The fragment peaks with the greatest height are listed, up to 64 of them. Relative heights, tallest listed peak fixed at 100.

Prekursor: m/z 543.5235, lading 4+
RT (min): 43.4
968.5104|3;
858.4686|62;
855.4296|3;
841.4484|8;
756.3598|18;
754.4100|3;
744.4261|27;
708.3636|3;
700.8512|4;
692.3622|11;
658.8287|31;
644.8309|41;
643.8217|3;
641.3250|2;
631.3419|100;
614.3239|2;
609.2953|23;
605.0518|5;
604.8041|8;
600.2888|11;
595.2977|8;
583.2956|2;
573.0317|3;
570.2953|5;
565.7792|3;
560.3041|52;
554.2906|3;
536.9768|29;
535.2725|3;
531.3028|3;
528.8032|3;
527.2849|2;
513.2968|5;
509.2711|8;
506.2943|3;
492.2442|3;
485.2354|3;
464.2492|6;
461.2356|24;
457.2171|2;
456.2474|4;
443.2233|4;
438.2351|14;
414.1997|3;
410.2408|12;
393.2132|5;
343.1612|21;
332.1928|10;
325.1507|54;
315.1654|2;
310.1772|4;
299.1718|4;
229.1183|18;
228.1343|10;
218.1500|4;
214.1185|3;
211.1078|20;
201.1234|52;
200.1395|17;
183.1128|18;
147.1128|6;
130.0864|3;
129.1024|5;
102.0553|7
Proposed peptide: TRMQNQRGTGSVVGELM(+15.99)YK (0.90)
Formula: C89H151N29O30S2
Mass error: +1.2 ppm
Share of listed intensity explained: 17%
Bonds covered: 8 of 18
Taxon: Mus musculus
Observed mass: 2170.065 Da
Order not shown by the fragments: T1-G10, G14-E15
Assignments: E immonium 102.06; y1-H2O 129.10; y1-NH3 130.09; y1 147.11; y2 310.18; y3-CH4SO 393.21; y3 457.22; y4-CH4SO 506.29; b10 2+ 565.78; y4 570.30; b11-H2O 2+ 600.29; b11 2+ 609.30; b12 2+ 658.83; y6-CH4SO 692.36; b13 2+ 708.36; y6 756.36; y7 855.43
Likely interfering peptide: EVNLAVENAK, charge 2, m/z 543.80; its peaks: y2 218.15; b2 229.12; y3 332.19; b3 343.16; b4 456.25; y4 461.24; b5 527.28; y5 560.30; y6 631.34; y7 744.43; y8 858.47

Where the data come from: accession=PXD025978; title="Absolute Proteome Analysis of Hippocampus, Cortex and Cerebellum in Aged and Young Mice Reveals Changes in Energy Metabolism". Sampled organism(s): Mus musculus. Label-free total protein approach proteomics comparing young (1 month) and aged (22 month) mouse brains. Hippocampus, frontal cortex and cerebellum from five animals per age group were analysed to assess age-related changes in energy metabolism and neurotransmission proteins. Sample conditions: strain: C57BL/10J; extract: SDS lysate, MED FASP LysC and trypsin digest. The enzyme used for digestion was trypsin. How were the spectra acquired? On Q Exactive HF, using HCD.